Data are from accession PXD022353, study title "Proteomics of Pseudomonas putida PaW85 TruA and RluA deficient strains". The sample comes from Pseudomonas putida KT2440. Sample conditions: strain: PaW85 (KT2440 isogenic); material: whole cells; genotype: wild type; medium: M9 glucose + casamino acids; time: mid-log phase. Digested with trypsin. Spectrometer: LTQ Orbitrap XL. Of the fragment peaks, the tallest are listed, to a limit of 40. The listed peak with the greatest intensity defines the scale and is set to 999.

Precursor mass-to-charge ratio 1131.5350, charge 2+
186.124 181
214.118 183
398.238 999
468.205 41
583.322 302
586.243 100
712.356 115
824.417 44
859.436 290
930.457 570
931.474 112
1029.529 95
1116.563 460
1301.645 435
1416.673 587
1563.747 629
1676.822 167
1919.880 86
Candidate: NVEGGELFDGQSVAFEGQPGPK
Posterior probability: 99%
Competing matches: nothing close
Calculated mass: 2261.0600 Da
Matched intensity: 96%
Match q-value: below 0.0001
Observed mass: 2261.055 Da
Order not shown by the fragments: N1-V2, G4-E6, G10-Q11, G17-Q18, P19-K22
Fragment assignments: y4 = 398.238; y6 +GQ = 583.322; y7 +E = 712.356; y8 +F = 859.436; y9 +A = 930.457; y10 +V = 1029.529; y11 +S = 1116.563; y13 +GQ = 1301.645; y14 +D = 1416.673; y15 +F = 1563.747; y16 +L = 1676.822; y19 +GGE = 1919.880; b2 +NV = 214.118; b6 = 586.243; a2 = 186.124